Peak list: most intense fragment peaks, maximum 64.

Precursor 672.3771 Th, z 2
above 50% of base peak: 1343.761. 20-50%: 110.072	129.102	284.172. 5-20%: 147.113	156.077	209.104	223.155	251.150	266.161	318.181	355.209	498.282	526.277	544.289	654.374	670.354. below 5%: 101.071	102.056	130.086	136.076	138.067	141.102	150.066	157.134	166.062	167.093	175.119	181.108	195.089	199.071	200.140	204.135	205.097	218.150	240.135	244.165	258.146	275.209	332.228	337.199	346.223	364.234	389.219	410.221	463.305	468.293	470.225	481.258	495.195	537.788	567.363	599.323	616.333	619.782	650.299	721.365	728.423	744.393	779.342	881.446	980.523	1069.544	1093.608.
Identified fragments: y1 +K at 147.11; y2 +K at 275.21; y5 +PED at 616.33; y7 +H[Carbamidomethyl]A at 881.45; y8 +V at 980.52; y9 +L at 1093.61; b2 +HL at 251.15; b3 +L at 364.23; b4 +V at 463.31; b6 +H[Carbamidomethyl]A at 728.42; b9 +PED at 1069.54; b10^2+ +K at 599.32; y1-18 at 129.10; y1-17 at 130.09; b3-18 at 346.22; b9-18^2+ at 526.28; a2 at 223.16; int PEDK at 470.23; E immonium at 102.06; H immonium at 110.07
Possible identities:
1. HLLVH[Carbamidomethyl]APEDKK | uncertain

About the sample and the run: Taxon: Mus musculus. Peptides were produced with trypsin as the protease. Acquired on timsTOF. Fragment m/z values are singly charged equivalents where a charge could be assigned, and as recorded otherwise.